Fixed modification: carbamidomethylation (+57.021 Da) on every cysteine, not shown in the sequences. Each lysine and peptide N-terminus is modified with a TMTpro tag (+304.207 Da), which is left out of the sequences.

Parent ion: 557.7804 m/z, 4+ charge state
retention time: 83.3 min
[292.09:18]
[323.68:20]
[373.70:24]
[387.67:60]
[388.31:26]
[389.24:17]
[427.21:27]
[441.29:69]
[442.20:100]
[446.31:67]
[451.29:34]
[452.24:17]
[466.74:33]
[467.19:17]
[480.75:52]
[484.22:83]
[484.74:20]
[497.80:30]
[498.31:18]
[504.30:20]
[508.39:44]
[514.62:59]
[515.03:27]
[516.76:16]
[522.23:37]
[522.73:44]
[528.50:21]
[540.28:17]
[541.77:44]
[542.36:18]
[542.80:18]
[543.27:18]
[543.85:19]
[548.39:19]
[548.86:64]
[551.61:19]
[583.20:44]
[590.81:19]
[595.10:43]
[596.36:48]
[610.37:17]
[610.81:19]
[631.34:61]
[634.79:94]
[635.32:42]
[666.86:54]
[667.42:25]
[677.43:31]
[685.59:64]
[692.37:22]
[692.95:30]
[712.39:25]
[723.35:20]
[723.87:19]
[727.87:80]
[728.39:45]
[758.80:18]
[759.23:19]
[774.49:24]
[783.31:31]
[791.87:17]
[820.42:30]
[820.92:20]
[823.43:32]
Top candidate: HFGQWWDALAEHGVDR (prob. 99%)
Molecular formula: C96[13C]7H143N27[15N]2O27
Monoisotopic mass: 2227.0884 Da
Explained intensity: 42%
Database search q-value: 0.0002
Source protein: Xaa-Pro dipeptidyl-peptidase C-terminal domain-containing protein (KY5_7108, A0A291QKT7)
Taxon: Streptomyces formicae
Observed mass: 2227.092 Da
Stretches of unproven order: G13-R16
Identified fragments: b1 = 442.20, y11++ = 634.79, y9++ = 484.22, y12++ = 727.87, y4 = 446.31, b7++ = 631.34, b4++ = 387.67, b8++ = 666.86, b5++ = 480.75, y5 = 583.20, y10++ = 541.77, b11++ = 823.43, y7 = 783.31, y14++ = 820.42, y6 = 712.39, b4 = 774.49, b9++ = 723.35, b10++ = 759.23, y13++ = 791.87

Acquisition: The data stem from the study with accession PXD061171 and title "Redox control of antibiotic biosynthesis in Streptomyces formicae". The sample was sourced from Streptomyces formicae. Proteolysis: trypsin. The fragmentation method was CID, and the measurements were made on Orbitrap Eclipse. Fragments were measured at unit resolution, so match them within 0.5 m/z.